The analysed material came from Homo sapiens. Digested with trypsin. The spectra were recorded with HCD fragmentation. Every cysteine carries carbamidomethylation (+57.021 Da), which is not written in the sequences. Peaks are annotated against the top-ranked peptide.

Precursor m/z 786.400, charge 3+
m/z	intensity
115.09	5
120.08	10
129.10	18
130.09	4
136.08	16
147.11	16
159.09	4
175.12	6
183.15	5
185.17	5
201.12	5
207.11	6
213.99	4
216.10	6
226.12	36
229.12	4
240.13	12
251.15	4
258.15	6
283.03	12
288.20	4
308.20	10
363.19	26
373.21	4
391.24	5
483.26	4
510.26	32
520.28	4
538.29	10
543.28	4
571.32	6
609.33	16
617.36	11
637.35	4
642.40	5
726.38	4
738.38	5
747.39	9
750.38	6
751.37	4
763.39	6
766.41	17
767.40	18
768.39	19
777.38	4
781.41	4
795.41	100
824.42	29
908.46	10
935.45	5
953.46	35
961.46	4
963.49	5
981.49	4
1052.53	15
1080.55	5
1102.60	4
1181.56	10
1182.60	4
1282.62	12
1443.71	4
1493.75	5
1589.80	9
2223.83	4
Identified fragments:
- 120.08: immonium F
- 129.10: y1-H2O
- 130.09: y1-NH3
- 147.11: y1
- 201.12: int. SL
- 216.10: int. SQ
- 226.12: int. PQ
- 229.12: int. EV
- 258.15: a2
- 308.20: int. PPI
- 363.19: y3
- 510.26: y4
- 538.29: b10^2
- 543.28: b5
- 609.33: y5
- 637.35: int. PPITEV
- 738.38: y13-NH3^2
- 750.38: b7-H2O
- 751.37: b7-NH3
- 767.40: b14^2
- 768.39: b7
- 795.41: y14^2
- 824.42: y7
- 935.45: y8-H2O
- 953.46: y8
- 1052.53: y9
- 1181.56: y10
- 1282.62: y11
- 1589.80: y14
Proposed peptide: [Acetyl]-DKGSLPQPPITEVESQVFSEK, 0.99
Measured neutral mass: 2356.178 Da